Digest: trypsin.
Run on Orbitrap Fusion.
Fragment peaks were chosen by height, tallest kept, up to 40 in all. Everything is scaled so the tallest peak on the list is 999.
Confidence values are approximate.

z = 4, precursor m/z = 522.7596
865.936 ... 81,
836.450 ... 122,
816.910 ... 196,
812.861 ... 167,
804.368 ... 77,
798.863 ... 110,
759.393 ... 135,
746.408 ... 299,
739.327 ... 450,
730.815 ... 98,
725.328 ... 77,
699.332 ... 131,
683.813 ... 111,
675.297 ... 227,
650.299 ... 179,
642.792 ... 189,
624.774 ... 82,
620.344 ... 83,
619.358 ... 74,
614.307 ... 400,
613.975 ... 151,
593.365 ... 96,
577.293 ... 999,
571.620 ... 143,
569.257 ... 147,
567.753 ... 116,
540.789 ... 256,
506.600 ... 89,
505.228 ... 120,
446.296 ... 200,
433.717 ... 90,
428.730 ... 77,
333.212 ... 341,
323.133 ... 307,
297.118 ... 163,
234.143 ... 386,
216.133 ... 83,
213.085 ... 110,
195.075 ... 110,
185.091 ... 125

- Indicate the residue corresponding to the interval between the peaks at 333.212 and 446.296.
  Between the peaks lies a gap of 113.084, matching leucine or isoleucine (L/I), for which the residue mass is 113.084.

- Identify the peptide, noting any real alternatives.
  ETQPDGSRHPFDQFIVSK
Probability: 99%

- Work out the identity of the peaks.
  577.293 y15^3 | 739.327 b13-H2O^2 | 234.143 y2 | 333.212 y3 | 540.789 y9^2 | 675.297 b12-H2O^2 | 446.296 y4 | 816.910 y14^2 | 650.299 PDGSRH internal | 812.861 b14-H2O^2 | 759.393 y13^2 | 836.450 y7 | 213.085 b2-H2O | 593.365 y5 | 506.600 y13^3 | 216.133 y2-H2O

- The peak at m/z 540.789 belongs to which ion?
  Ion: y9^2. m/z: 540.789. Corresponds to the last 9 residues (PFDQFIVSK), charge 2+.

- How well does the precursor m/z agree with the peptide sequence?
  The theoretical value, m/z 522.7591, yields a relative error of +1.0 ppm.